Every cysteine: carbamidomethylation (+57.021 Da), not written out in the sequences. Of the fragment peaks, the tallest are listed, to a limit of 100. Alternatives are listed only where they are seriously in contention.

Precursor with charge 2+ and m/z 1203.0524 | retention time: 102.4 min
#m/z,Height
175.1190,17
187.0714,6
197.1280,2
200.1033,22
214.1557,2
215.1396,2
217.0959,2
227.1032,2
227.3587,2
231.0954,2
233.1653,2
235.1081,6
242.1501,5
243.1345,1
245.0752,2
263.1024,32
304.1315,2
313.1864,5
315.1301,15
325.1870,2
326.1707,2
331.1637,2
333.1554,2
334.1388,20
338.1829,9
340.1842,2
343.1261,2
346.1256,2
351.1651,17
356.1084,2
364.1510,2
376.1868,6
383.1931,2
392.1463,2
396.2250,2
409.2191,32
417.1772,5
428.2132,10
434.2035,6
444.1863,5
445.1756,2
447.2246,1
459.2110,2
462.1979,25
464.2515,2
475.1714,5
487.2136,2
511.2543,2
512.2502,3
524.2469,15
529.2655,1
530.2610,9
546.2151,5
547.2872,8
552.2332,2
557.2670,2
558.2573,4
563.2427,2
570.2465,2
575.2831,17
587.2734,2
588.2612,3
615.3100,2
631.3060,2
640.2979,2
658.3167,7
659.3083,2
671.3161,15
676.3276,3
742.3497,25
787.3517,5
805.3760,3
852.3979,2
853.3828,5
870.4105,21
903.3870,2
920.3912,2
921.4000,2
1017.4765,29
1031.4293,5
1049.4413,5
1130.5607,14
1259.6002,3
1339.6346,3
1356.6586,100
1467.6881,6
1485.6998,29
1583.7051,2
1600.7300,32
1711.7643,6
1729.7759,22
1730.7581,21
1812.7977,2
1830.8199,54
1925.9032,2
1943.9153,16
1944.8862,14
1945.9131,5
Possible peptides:
1. FDAQLTEDEPELFQAFDAYR - high, 99%
Formula: C109H153N25O37
Error: +1.8 ppm
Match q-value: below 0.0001
From protein: FAD-binding FR-type domain-containing protein (MXAN_5336, Q1D1I7)
Position in protein: 40-59
Species: Myxococcus xanthus
Neutral mass: 2404.090 Da
Order not shown by the fragments: F1-D2
Annotation:
- y1, 175.12
- int DA, 187.07
- int LT-H2O, 197.13
- int AQ, 200.10
- int QL-CO, 214.16
- int LT, 215.14
- int EP, 227.10
- int TE, 231.10
- a2, 235.11
- int QL, 242.15
- int EL, 243.13
- int ED, 245.08
- b2, 263.10
- int AQL, 313.19
- int DAQ, 315.13
- b3, 334.14
- y2, 338.18
- int PEL, 340.18
- int TED, 346.13
- y3, 409.22
- int DAQL, 428.21
- a4, 434.20
- b4-H2O, 444.19
- b4-NH3, 445.18
- int LTED, 459.21
- b4, 462.20
- y4, 524.25
- a5, 547.29
- b5-H2O, 557.27
- b5-NH3, 558.26
- b5, 575.28
- int PELFQ, 615.31
- b6-H2O, 658.32
- b6-NH3, 659.31
- y5, 671.32
- b6, 676.33
- y6, 742.35
- b7, 805.38
- y7-H2O, 852.40
- y7-NH3, 853.38
- y7, 870.41
- b8, 920.39
- b8 isotope, 921.40
- y8, 1017.48
- b9-H2O, 1031.43
- b9, 1049.44
- y9, 1130.56
- y10, 1259.60
- y11-NH3, 1339.63
- y11, 1356.66
- y12-H2O, 1467.69
- y12, 1485.70
- y13-NH3, 1583.71
- y13, 1600.73
- y14-H2O, 1711.76
- y14, 1729.78
- y15-H2O, 1812.80
- y15, 1830.82
- y16-H2O, 1925.90
- y16, 1943.92

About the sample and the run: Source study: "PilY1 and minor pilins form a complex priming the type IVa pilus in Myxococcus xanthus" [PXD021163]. This sample is of Myxococcus xanthus DK 1622 origin. Sample conditions: strain: DK1622 derivative. Digestion protease: trypsin. What were the spectra measured on? Q Exactive.